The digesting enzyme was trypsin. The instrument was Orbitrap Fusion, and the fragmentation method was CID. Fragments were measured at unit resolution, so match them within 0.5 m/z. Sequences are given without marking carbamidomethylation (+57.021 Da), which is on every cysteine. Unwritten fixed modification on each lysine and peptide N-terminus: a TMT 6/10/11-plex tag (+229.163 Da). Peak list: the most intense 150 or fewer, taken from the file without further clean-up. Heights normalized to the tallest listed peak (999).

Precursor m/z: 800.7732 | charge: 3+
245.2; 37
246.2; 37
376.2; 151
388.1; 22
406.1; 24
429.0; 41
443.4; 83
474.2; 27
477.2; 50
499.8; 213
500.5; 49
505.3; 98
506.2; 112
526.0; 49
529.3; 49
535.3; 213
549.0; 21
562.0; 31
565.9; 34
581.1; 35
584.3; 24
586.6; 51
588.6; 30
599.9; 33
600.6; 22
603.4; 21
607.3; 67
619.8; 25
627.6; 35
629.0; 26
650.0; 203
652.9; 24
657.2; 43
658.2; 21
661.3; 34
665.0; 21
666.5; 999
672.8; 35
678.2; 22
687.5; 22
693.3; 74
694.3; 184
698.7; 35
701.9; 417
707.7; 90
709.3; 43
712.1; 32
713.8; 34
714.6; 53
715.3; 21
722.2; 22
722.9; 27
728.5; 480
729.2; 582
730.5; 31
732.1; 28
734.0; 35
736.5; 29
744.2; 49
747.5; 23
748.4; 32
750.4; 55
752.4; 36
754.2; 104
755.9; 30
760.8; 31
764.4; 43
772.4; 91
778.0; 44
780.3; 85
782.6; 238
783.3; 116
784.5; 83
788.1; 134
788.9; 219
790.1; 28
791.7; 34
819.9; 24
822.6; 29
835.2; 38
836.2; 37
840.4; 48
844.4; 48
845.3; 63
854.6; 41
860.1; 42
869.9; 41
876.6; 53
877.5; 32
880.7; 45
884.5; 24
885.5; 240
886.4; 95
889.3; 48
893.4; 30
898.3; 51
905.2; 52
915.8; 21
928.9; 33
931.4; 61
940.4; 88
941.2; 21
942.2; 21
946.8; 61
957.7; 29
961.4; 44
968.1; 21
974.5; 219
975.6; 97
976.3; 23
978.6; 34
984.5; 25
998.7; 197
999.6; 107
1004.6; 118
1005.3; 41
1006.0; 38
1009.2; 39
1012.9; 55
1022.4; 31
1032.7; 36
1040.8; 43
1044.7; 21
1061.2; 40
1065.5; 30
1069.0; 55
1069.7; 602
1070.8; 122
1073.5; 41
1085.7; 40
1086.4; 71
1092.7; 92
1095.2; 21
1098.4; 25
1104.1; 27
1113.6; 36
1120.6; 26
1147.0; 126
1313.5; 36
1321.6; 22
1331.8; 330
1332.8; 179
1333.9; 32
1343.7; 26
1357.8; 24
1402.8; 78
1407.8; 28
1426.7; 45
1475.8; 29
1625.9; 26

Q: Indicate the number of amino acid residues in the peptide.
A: 19 amino acid residues.

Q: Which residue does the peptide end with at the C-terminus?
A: R, that is, arginine.

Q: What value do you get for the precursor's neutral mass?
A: M = (m/z − 1.00728) × 3 = 2399.298 Da.

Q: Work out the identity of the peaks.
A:
b6²⁺	443.4
b7²⁺	499.8
y9-H2O²⁺ or b8²⁺	535.3
y11²⁺	666.5
y12²⁺	701.9
y6	748.4
b5	772.4
b6	885.5
b6 isotope	886.4
y8	974.5
y8 isotope	975.6
b7	998.7
b7 isotope	999.6
b8	1069.7
b8 isotope	1070.8
y11	1331.8
y11 isotope	1332.8
y12	1402.8

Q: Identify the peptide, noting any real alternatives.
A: QDLEGLIAPM(+15.99)LPELEALFR
Certainty: secure, 99%

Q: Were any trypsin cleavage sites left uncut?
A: None.

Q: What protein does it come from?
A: 97 kDa heat shock protein (PAPYR_1497, A0ABQ8UTH8), residues 316 to 334.